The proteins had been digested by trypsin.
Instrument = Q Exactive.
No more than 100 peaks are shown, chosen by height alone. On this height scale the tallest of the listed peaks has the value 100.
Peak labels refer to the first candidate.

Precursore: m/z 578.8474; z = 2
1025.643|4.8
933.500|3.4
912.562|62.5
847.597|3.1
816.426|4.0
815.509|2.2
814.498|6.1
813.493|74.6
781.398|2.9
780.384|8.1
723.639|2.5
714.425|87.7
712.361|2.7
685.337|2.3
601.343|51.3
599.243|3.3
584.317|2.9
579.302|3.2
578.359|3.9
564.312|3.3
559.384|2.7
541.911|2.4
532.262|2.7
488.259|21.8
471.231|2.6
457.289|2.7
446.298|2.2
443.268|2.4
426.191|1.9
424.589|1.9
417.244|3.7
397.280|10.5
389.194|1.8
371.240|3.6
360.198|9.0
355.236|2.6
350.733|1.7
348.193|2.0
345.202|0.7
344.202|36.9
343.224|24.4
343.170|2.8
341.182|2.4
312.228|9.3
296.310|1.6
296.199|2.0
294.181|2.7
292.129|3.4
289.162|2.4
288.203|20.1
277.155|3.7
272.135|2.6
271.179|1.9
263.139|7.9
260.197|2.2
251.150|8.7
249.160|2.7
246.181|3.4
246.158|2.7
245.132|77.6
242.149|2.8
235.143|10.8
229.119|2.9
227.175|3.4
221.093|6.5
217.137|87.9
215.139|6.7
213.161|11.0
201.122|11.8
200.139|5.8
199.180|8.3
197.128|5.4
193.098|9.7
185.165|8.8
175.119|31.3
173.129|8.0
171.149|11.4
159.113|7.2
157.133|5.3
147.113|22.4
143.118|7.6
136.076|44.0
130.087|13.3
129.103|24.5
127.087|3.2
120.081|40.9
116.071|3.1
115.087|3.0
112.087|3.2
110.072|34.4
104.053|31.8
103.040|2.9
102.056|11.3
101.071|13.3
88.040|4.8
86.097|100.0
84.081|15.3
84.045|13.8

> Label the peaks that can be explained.
ion	m/z
imm. L/I	86.097
a2	217.137
y6	714.425
b2	245.132
y7	813.493
y8	912.562
y5	601.343
b3	344.202
imm. M	104.053
y1	175.119
y4	488.259
imm. Q-NH3	84.045
imm. Q	101.071
int(LV)	213.161
int(LVV)	312.228
y3	360.198
int(LV-CO)	185.165
int(LL-CO)	199.180
y7 13C	814.498
y9	1025.643
int(LL)	227.175
imm. R-NH3	112.087
y5-NH3	584.317
int(LQ)	242.149
y3-NH3	343.170
y4-NH3	471.231
int(LLQ)	355.236
y2-NH3	272.135
b4	443.268
y2	289.162
b3 13C	345.202

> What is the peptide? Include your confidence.
MLVVLLQANR - very strong

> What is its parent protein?
Uncharacterized protein (A0AC11BTH8), residues 189 to 198; it is shared, with other genes numbering 4.

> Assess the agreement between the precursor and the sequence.
The error is +0.4 ppm, given a calculated m/z of 578.8472.

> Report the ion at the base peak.
The peak at m/z 86.097 belongs to imm. L/I, i.e. the immonium ion of leucine or isoleucine.